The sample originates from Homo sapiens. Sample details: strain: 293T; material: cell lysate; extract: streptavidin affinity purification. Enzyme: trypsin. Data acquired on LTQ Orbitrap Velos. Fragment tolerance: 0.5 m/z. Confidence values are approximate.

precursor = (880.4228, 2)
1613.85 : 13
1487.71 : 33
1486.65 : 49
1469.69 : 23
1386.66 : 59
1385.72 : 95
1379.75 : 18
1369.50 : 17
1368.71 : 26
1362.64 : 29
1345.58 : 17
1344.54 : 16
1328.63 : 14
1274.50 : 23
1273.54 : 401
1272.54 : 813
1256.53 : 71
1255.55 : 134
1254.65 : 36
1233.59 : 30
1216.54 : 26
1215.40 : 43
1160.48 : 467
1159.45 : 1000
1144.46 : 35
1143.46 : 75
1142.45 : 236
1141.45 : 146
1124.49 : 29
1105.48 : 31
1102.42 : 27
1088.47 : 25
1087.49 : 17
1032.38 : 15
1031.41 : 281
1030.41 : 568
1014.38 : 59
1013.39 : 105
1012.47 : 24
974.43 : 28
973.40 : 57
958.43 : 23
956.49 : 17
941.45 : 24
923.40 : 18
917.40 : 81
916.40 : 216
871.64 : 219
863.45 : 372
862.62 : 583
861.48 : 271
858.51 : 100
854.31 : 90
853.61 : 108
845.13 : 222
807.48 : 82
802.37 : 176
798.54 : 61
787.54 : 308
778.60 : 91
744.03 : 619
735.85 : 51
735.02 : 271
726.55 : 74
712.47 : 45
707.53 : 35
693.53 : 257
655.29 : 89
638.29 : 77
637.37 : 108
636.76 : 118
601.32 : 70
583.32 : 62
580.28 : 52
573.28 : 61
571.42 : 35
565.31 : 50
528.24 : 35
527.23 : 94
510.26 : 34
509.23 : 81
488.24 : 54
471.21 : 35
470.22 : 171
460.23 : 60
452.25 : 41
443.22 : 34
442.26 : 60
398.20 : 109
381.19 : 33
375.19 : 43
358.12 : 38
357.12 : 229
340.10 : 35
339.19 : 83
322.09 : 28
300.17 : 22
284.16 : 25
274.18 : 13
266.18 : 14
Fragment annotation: b2 274.18; b3-H2O 357.12; b3 375.19; y3-NH3 381.19; y3 398.20; a4 460.23; b4-H2O 470.22; b4 488.24; y4-H2O 509.23; y4 527.23; y4 isotope 528.24; a5 573.28; y9++ 580.28; b5-H2O 583.32; b5 601.32; y10++ 636.76; y5 655.29; y11++ 693.53; b6-H2O 712.47; y12-H2O++ 735.02; y12++ 744.03; y13++ 787.54; y6 802.37; b13++ 807.48; precursor-H2O++ 871.64; y7 916.40; y7 isotope 917.40; b8-NH3 941.45; b8 958.43; y8-H2O 1012.47; y8-NH3 1013.39; y8-NH3 isotope 1014.38; y8 1030.41; y8 isotope 1031.41; b9-H2O 1087.49; b9-NH3 1088.47; b9 1105.48; y9-H2O 1141.45; y9-NH3 1142.45; y9-NH3 isotope 1143.46; y9 1159.45; y9 isotope 1160.48; b10 1233.59; y10-NH3 1255.55; y10-NH3 isotope 1256.53; y10 1272.54; y10 isotope 1273.54; b11-H2O 1344.54; b11-NH3 1345.58; b11 1362.64; y11-NH3 1368.71; y11 1385.72; y11 isotope 1386.66; y12-NH3 1469.69; y12 1486.65; y12 isotope 1487.71
Best candidate: WSTIIENNFQEGH(+57.02)K, about even, 60%
Neutral mass: 1758.831 Da